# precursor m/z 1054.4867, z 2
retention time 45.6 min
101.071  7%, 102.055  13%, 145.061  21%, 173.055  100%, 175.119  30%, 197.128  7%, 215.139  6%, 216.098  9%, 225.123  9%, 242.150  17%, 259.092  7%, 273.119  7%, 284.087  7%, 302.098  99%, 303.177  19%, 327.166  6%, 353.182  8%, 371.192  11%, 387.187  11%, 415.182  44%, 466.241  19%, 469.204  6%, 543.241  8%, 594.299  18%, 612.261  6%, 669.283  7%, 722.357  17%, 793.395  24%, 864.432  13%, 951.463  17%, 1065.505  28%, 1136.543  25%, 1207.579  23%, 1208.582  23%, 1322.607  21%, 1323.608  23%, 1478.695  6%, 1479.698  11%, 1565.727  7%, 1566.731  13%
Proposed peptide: [+43.0058]-EELQSGVDAANSAAQQYQR
Estimated probability: 99%
Modifications: carbamylation on the N-terminus
Elemental formula: C85H134N28O35
Calculated mass: 2106.9566 Da
Mass error: +1.0 ppm
Cleavages seen: 17 of 18
From protein: Ras GTPase-activating-like protein IQGAP1 (IQGAP1, P46940)
Location: 369-387
Species: Homo sapiens
Observed mass: 2106.959 Da
Order taken from the database: G6-V7
Fragment matches:
173.055  b1+
302.098  b2+
415.182  b3+
175.119  y1+
1065.505  y9+
1136.543  y10+
793.395  y6+
1208.582  y11+ 13C
1323.608  y12+ 13C
1207.579  y11+
1322.607  y12+
145.061  a1+
303.177  y2+
466.241  y3+
594.299  y4+
242.150  int(LQ)
951.463  y8+
722.357  y5+
102.055  Imm-E
864.432  y7+
387.187  a3+
371.192  int(ELQ)
216.098  int(QS)
353.182  int(ELQ-H2O)
543.241  b4+
101.071  Imm-Q
273.119  int(QSG)
1565.727  y15+
284.087  b2-H2O+
669.283  b6-H2O+
1478.695  y14+
612.261  b5-H2O+

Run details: The biological source of the sample is Homo sapiens. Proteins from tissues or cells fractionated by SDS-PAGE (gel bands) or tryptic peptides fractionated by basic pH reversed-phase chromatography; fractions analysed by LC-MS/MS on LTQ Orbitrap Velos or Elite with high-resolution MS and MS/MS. Sample details: clinical group: histologically normal; time: adult; material: CD4+ T cells; extract: basic reversed-phase peptide fractionation; method: basic reversed-phase fractionation, LTQ Orbitrap Velos; fraction: 20. Peptides were produced with trypsin as the protease. For these spectra the fragmentation method was HCD.